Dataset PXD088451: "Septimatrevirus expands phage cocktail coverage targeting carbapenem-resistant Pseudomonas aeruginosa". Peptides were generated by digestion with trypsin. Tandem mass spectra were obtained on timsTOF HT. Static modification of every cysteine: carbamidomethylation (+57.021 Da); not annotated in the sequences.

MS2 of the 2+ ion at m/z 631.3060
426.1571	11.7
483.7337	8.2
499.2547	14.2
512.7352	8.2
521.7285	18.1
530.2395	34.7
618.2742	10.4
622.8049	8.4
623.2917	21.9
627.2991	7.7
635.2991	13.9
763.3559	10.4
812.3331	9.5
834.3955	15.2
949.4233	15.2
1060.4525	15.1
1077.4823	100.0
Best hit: AIQDAQNDSATK
Estimated confidence: strong, 90%
Modified residues: none
Formula: C50H84N16O22
Mass error: +2.2 ppm
Intensity explained: 71%
Bonds covered: 5 of 11
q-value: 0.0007
Precursor neutral mass: 1260.597 Da
Residues whose order the peaks leave open: A1-I2, N7-K12
Labelled peaks: y10 at 1077.4823; y10-H2O++ at 530.2395; y8 at 834.3955; y9 at 949.4233; y10-NH3 at 1060.4525; b5 at 499.2547; y6 at 635.2991; y6-NH3 at 618.2742; y7 at 763.3559